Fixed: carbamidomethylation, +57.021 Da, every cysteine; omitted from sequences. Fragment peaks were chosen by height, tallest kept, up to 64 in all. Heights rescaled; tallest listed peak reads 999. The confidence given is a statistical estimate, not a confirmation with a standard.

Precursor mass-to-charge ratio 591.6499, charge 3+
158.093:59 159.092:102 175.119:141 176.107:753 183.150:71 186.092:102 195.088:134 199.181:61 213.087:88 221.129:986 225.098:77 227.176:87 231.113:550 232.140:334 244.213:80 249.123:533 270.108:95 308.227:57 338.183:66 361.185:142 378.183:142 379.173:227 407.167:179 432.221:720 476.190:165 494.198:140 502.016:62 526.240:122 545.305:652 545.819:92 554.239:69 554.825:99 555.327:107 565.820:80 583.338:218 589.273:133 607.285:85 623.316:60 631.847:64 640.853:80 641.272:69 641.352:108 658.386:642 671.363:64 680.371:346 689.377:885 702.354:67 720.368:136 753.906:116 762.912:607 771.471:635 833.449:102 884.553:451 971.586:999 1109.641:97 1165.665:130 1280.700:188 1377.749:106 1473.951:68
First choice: FTFPDGHSILLLAEGR (prob. 0.99)
Mods: none
Chemical formula: C82H125N21O23
Monoisotopic mass: 1771.9257 Da
Error: +1.2 ppm
Matched intensity: 81%
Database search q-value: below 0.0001
From protein: Adenosylhomocysteinase (EHI_068250, C4LU18)
Protein's organism: Entamoeba histolytica
Stretches of unproven order: F1-T2
Peak assignments:
- y_1-NH3, 158.093
- y_1, 175.119
- internal-GH, 195.088
- internal-IL-CO, 199.181
- internal-PD, 213.087
- a_2, 221.129
- internal-HS, 225.098
- internal-IL, 227.176
- b_2-H2O, 231.113
- y_2, 232.140
- b_2, 249.123
- internal-PDG, 270.108
- internal-HSI, 338.183
- y_3, 361.185
- b_3-H2O, 378.183
- internal-PDGH, 407.167
- y_4, 432.221
- internal-PDGHS, 494.198
- y_5, 545.305
- y_10-H2O(2+), 545.819
- y_10(2+), 554.825
- y_10(2+) M+1, 555.327
- y_11(2+), 583.338
- internal-PDGHSI, 607.285
- y_12-H2O(2+), 631.847
- y_12(2+), 640.853
- y_12(2+) M+1, 641.352
- y_6, 658.386
- b_12(2+), 671.363
- y_13-H2O(2+), 680.371
- y_13(2+), 689.377
- y_14-H2O(2+), 753.906
- y_14(2+), 762.912
- y_7, 771.471
- y_8, 884.553
- y_9, 971.586
- y_11, 1165.665
- y_12, 1280.700
- y_13, 1377.749

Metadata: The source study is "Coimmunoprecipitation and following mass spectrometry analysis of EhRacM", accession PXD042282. Organism of origin: Entamoeba histolytica HM-1:IMSS. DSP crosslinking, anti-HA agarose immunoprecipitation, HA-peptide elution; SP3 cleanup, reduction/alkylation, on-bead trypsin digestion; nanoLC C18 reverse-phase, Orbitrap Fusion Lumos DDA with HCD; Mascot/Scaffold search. The sample: strain: HM-1:IMSS; material: trophozoites; genotype: empty vector (pEhEx-HA mock); treatment: DSP crosslinking; medium: BIS medium; extract: anti-HA co-immunoprecipitation eluate. Protease used: trypsin. Instrument | Orbitrap Fusion Lumos.